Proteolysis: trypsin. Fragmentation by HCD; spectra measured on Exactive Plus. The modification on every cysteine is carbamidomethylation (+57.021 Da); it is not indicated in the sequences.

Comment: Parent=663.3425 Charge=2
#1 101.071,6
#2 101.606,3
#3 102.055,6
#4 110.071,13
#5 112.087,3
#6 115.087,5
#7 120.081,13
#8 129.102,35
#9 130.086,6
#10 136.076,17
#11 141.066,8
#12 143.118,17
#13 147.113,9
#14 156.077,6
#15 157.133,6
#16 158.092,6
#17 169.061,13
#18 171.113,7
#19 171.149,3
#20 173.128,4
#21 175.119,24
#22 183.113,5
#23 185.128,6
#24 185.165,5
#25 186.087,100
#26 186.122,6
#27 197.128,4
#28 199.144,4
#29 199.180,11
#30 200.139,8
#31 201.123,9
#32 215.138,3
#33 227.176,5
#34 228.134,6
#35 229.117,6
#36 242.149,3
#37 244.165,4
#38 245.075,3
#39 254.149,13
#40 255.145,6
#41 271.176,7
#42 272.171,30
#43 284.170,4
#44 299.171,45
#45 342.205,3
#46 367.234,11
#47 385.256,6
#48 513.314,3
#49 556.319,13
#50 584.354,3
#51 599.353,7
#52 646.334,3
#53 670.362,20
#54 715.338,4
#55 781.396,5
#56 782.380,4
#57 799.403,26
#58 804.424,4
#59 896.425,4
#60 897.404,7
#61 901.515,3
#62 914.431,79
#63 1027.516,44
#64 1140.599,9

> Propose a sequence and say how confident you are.
ANLLDENGNLPR 99%

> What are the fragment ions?
175.119  y1
272.171  y2
385.256  y3
556.319  y5
670.362  y6
799.403  y7
914.431  y8
1027.516  y9
1140.599  y10
186.087  b2
299.171  b3
255.145  y2-NH3
781.396  y7-H2O
782.380  y7-NH3
896.425  y8-H2O
897.404  y8-NH3
169.061  b2-NH3
158.092  a2
271.176  a3
199.180  LL-CO internal
200.139  NL-CO internal
201.123  LD-CO internal
227.176  LL internal
228.134  NL internal
229.117  LD internal
245.075  DE internal
342.205  LLD internal
102.055  imm E
112.087  imm R-NH3

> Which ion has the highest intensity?
mz=186.087; ion=b2; description=the first 2 residues (AN), charge 1+

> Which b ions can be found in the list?
b2 and b3.